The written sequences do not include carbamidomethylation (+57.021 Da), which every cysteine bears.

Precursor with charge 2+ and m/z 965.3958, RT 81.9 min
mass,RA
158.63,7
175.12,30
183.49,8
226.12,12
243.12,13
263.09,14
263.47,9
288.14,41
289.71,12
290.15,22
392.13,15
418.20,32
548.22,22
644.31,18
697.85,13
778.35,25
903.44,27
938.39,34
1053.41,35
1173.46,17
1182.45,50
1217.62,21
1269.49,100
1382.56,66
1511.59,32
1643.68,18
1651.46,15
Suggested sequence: GVMMELSEDCSCIQDR
Est. probability: 99%
Mods: only the fixed ones | Elemental formula: C74H124N22O30S4 | Theoretical neutral mass: 1928.7737 Da | Explained intensity: 73% | Bond coverage: 11 of 15 | Protein: Gamma-crystallin C (Crygc, Q61597) | Protein's organism: Mus musculus | Observed mass: 1928.777 Da | Order not fixed by the main ion series: G1-M3, S11-I13
Annotation: y1 = 175.12, int MM = 263.09, b3 = 288.14, y2 = 290.15, int MME = 392.13, y3 = 418.20, b5 = 548.22, y6 = 778.35, y7 = 938.39, y8 = 1053.41, y9 = 1182.45, y10 = 1269.49, y11 = 1382.56, y12 = 1511.59

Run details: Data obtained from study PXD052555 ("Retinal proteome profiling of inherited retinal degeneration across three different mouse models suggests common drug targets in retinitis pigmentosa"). Organism of origin: Mus musculus. Experimental condition: material: retina; genotype: Pde6b rd10 homozygous; health: retinitis pigmentosa model; time: postnatal day 38; setting: dark rearing to postnatal day 28, then cyclic light rearing for 9 days; sex: male. The proteins were cleaved with trypsin. These are HCD spectra acquired on Q Exactive.